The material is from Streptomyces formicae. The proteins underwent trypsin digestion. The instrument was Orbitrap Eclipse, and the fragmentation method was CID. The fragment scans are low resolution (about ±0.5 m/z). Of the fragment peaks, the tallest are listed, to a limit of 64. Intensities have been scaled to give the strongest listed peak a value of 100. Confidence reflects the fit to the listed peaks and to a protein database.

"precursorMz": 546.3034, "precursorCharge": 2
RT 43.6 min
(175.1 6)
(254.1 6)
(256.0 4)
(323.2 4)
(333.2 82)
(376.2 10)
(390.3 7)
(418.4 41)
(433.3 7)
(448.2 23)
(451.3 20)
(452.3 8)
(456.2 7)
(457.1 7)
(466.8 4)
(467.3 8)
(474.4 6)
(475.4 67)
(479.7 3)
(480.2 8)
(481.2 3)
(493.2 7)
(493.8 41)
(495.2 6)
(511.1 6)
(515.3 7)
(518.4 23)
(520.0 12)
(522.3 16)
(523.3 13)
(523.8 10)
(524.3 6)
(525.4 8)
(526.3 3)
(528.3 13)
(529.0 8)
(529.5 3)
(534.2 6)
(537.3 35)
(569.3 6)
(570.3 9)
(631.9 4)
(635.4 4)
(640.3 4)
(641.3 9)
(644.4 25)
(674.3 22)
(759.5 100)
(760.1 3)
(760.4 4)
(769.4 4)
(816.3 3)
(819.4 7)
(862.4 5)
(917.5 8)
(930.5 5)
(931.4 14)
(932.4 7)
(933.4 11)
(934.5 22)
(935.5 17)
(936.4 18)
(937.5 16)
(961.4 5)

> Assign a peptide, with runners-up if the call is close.
[TMTpro]-LPEDGTR
Chance of being right: 0.98

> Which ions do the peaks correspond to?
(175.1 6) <y1>
(254.1 6) <none>
(256.0 4) <none>
(323.2 4) <none>
(333.2 82) <y3>
(376.2 10) <none>
(390.3 7) <a1>
(418.4 41) <b1>
(433.3 7) <none>
(448.2 23) <y4>
(451.3 20) <none>
(452.3 8) <none>
(456.2 7) <none>
(457.1 7) <none>
(466.8 4) <none>
(467.3 8) <none>
(474.4 6) <none>
(475.4 67) <none>
(479.7 3) <none>
(480.2 8) <none>
(481.2 3) <none>
(493.2 7) <none>
(493.8 41) <none>
(495.2 6) <none>
(511.1 6) <none>
(515.3 7) <b2>
(518.4 23) <none>
(520.0 12) <none>
(522.3 16) <none>
(523.3 13) <none>
(523.8 10) <none>
(524.3 6) <none>
(525.4 8) <none>
(526.3 3) <none>
(528.3 13) <none>
(529.0 8) <none>
(529.5 3) <none>
(534.2 6) <none>
(537.3 35) <p-H2O²⁺>
(569.3 6) <none>
(570.3 9) <none>
(631.9 4) <none>
(635.4 4) <none>
(640.3 4) <none>
(641.3 9) <none>
(644.4 25) <b3>
(674.3 22) <y6>
(759.5 100) <b4>
(760.1 3) <none>
(760.4 4) <none>
(769.4 4) <none>
(816.3 3) <b5>
(819.4 7) <none>
(862.4 5) <none>
(917.5 8) <b6>
(930.5 5) <none>
(931.4 14) <none>
(932.4 7) <none>
(933.4 11) <none>
(934.5 22) <none>
(935.5 17) <none>
(936.4 18) <none>
(937.5 16) <none>
(961.4 5) <none>

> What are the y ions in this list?
y1, y3, y4 and y6.

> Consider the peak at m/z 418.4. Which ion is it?
m/z 418.4: b1, the first residue (L), charge 1+.